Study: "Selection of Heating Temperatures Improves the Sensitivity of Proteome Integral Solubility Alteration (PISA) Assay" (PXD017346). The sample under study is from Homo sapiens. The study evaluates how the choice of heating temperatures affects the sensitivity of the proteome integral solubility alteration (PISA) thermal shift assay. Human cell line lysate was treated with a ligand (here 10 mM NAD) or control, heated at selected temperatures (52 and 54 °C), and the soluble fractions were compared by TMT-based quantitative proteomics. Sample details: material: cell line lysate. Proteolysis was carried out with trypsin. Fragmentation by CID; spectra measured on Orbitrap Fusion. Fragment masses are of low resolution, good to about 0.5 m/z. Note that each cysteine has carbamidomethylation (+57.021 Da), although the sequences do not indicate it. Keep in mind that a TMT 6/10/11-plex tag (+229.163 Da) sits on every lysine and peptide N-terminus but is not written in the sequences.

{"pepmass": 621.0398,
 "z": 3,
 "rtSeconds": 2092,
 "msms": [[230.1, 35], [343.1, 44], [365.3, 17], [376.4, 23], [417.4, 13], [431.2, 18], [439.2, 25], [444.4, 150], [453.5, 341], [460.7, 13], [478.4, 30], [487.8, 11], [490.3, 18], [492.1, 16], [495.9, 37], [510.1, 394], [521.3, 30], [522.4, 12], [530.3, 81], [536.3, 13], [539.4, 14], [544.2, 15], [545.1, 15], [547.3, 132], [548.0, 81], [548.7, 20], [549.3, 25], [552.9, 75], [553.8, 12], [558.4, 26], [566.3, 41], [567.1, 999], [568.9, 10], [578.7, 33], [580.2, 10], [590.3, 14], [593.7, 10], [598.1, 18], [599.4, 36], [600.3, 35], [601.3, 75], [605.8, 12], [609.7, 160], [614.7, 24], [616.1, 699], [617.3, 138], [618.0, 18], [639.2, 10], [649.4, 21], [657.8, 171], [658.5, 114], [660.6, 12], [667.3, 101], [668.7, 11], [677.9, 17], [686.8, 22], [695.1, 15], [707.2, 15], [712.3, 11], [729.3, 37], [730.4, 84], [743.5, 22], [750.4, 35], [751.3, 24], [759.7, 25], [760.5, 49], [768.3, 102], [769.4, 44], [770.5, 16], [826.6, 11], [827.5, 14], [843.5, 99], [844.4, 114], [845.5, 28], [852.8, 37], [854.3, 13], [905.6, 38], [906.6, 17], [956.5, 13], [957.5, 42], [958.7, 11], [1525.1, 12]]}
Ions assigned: 343.1 -> b1 | 376.4 -> y1 | 444.4 -> b6-H2O++ | 453.5 -> b6++ | 510.1 -> b7++ | 530.3 -> y3-NH3 | 547.3 -> y3 | 567.1 -> b8++ | 599.4 -> y4-NH3 | 616.1 -> y4 | 657.8 -> b10++ | 667.3 -> b4 | 729.3 -> y5 | 743.5 -> b12++ | 750.4 -> b5-H2O | 759.7 -> y12++ | 768.3 -> b5 | 769.4 -> b5 isotope | 843.5 -> y6 | 905.6 -> b6 | 906.6 -> b6 isotope
Putative peptide: LPNLTHLNLS(-18.01)GNK
Probability correct: 90%
Modified residues: dehydration on S10 | Molecular formula: C78[13C]8H143N21[15N]2O22 | Theoretical neutral mass: 1860.0987 Da | Mass error: -0.6 ppm | Matched intensity: 66% | From protein: Acidic leucine-rich nuclear phosphoprotein 32 family member B (ANP32B, Q92688) | Precursor neutral mass: 1860.098 Da | Stretches of unproven order: P2-L4, G11-N12